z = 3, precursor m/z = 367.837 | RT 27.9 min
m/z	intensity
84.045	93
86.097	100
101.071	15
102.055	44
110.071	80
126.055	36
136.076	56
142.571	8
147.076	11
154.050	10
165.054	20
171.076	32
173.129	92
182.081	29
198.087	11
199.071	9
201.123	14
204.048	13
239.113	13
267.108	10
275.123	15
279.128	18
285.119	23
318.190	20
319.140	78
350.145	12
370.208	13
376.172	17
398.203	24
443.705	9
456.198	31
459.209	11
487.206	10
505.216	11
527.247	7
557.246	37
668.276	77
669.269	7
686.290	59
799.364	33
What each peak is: y_1 +Y = 182.081 | y_2 +H = 319.140 | y_3 +H = 456.198 | y_4 +T = 557.246 | y_4²⁺ = 279.128 | y_5 +E = 686.290 | y_6 +L = 799.364 | y_7²⁺ +S = 443.705 | y_5-H2O = 668.276 | b_2-H2O = 198.087 | b_2-NH3 = 199.071 | b_3-H2O = 285.119 | b_4-H2O = 398.203 | b_5-H2O = 527.247 | a_1 = 101.071 | int. SL-CO = 173.129 | int. SL = 201.123 | int. TH = 239.113 | int. HH = 275.123 | int. THH = 376.172 | int. ETHH = 505.216 | Imm-E-H2O = 84.045 | Imm-L/I = 86.097 | Imm-E = 102.055 | Imm-H = 110.071 | Imm-Y = 136.076
Ranked matches:
  QSSLETHHY	firm
Elemental formula: C47H68N14O17
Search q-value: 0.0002
From protein: Transmembrane protein 106C (TMEM106C, Q9BVX2)
Residues: 232-240
Species: Homo sapiens
Residues the ladder does not order: Q1-S2

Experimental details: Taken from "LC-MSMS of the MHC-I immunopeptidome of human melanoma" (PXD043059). Taxonomy: Homo sapiens. Experimental condition: extract: MHC class I immunoprecipitated peptides. Take into account that no protease digestion was applied to these peptides. The experiment used orbitrap as its mass spectrometer.